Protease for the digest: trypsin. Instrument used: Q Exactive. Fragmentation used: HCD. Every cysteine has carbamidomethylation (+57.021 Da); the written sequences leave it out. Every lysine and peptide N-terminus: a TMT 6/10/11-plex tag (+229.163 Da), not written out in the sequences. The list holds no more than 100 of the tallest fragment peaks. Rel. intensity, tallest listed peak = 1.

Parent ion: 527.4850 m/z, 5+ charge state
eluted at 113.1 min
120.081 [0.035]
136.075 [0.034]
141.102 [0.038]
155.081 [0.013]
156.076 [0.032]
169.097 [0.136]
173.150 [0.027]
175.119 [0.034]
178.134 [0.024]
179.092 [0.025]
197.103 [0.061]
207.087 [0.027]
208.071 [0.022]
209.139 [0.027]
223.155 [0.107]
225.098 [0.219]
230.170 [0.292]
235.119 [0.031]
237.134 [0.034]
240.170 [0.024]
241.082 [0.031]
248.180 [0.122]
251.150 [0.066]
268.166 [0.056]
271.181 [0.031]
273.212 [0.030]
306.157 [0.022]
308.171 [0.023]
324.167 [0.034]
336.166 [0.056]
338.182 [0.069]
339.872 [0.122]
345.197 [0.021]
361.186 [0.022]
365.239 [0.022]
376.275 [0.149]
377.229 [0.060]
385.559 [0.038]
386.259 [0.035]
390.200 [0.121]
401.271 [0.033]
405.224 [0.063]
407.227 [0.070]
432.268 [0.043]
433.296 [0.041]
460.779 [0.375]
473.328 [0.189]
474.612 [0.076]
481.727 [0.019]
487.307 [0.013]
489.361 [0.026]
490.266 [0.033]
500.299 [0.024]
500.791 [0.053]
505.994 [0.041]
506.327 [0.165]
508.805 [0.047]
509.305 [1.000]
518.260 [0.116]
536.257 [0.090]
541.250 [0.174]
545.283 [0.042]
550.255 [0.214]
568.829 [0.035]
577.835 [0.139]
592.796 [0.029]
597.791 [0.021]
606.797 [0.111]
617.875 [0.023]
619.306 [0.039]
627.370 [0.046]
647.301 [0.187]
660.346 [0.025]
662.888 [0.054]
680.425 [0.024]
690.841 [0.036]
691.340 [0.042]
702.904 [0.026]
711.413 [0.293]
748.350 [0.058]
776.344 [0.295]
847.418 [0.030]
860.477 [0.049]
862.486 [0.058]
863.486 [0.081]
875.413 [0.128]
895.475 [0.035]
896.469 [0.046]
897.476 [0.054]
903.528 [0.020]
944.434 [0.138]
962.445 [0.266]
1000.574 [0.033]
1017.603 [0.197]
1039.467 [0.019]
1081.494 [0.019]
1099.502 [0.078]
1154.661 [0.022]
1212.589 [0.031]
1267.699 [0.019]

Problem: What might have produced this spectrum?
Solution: CQEEVSHIPAVHPGSFRPK
Certainty: confident

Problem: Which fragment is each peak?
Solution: 509.305 y7(2+), 460.779 y6(2+), 776.344 b4, 711.413 y11(2+), 230.170 intact tag, 962.445 b6, 225.098 int. SH, 550.255 b7(2+), 1017.603 y7, 473.328 y2, 647.301 b3, 541.250 b7-H2O(2+), 376.275 y1, 577.835 y8(2+), 944.434 b6-H2O, 169.097 int. PA, 875.413 b5, 339.872 y7(3+), 390.200 b1, 518.260 b2, 606.797 b8(2+), 223.155 int. HI-CO, 1099.502 b7, 474.612 y11(3+), 338.182 int. SHI, 251.150 int. HI, 405.224 int. PAVH, 197.103 int. SH-CO, 748.350 a4, 268.166 int. PAV, 662.888 y10(2+), 500.791 y7-NH3(2+), 627.370 y9(2+), 432.268 y5(2+), 545.283 int. PGSFR, 691.340 b10(2+)+i, 619.306 a3, 141.102 int. PA-CO, 385.559 y8(3+), 690.841 b10(2+), 120.081 F immonium, 568.829 y8-H2O(2+), 324.167 int. VSH, 237.134 int. VH, 1000.574 y7-NH3, 490.266 a2, 1212.589 b8, 235.119 int. HP, 847.418 a5, 207.087 int. SH-H2O, 209.139 int. VH-CO, 702.904 y11-NH3(2+), 500.299 y7-H2O(2+), 308.171 int. AVH, 306.157 int. VSH-H2O, 1154.661 y8, 597.791 b8-H2O(2+), 903.528 y6-NH3, 1081.494 b7-H2O, 155.081 int. PG